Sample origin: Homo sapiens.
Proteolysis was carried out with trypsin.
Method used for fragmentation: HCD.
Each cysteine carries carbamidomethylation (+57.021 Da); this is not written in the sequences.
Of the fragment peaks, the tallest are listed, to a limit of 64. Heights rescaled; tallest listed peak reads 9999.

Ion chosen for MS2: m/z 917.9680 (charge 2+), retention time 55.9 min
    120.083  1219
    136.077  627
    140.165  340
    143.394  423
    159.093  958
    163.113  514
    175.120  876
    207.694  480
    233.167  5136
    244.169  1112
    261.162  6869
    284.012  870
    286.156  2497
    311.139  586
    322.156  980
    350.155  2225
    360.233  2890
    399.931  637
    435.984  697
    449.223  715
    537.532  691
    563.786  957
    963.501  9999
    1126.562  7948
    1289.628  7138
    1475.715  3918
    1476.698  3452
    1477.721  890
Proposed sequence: FIVWYYPNTVYVDR, 90%
Elemental formula: C91H123N19O22 | Error: +6.8 ppm | Backbone bonds with an ion: 6 of 13 | Species: Homo sapiens | Neutral mass: 1833.921 Da
Fragment annotation:
    120.083  1219 <F immonium>
    136.077  627 <Y immonium>
    140.165  340 <?>
    143.394  423 <?>
    159.093  958 <W immonium>
    163.113  514 <?>
    175.120  876 <y1>
    207.694  480 <?>
    233.167  5136 <a2>
    244.169  1112 <?>
    261.162  6869 <b2>
    284.012  870 <?>
    286.156  2497 <int VW>
    311.139  586 <?>
    322.156  980 <int WY-CO>
    350.155  2225 <int WY>
    360.233  2890 <b3>
    399.931  637 <?>
    435.984  697 <?>
    449.223  715 <int VWY>
    537.532  691 <?>
    563.786  957 <y9²⁺>
    963.501  9999 <y8>
    1126.562  7948 <y9>
    1289.628  7138 <y10>
    1475.715  3918 <y11>
    1476.698  3452 <?>
    1477.721  890 <?>